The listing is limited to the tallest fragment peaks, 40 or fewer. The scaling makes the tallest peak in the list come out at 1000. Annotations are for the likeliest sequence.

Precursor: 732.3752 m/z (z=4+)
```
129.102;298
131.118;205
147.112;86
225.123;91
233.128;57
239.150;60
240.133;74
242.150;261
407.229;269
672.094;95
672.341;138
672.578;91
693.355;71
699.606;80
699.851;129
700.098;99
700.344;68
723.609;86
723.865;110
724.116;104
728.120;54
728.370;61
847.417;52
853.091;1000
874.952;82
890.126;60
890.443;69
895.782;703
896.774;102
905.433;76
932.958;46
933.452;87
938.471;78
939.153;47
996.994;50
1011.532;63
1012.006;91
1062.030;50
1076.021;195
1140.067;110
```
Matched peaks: 147.11: y1 +K; 407.23: y3 +PY; 693.36: y6 +SAQ; 905.43: y8 +PD; 853.09: y23+++; 895.78: y24+++ +K; 672.09: y24++++; 938.47: y25+++ +Q; 242.15: b2 +LQ; 1011.53: b18++; 129.10: y1-H2O; 225.12: b2-NH3; 728.12: prec-NH3++++; 672.34: y24++++ M+1; 728.37: prec-NH3++++ M+1
Peptide candidates: {"LQKPNAAIRDCDRAIEINPDSAQPYK": "90%"}
Modified residues: none | Elemental formula: C125H204N38O41S | Explained intensity: 60% | Bonds covered: 7 of 25 | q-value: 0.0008 | Observed mass: 2925.472 Da | Stretches of unproven order: P4-N18, P19-D20, S21-Q23, P24-Y25

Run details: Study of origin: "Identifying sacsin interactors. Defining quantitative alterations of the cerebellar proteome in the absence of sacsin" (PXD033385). Species in the dataset: Homo sapiens and Mus musculus. Experimental condition: strain: C57BL/6; material: cerebellum; genotype: wild type; extract: whole tissue lysate (8 M urea); method: Orbitrap Exploris 480. The protease used was trypsin. Fragmentation method: HCD.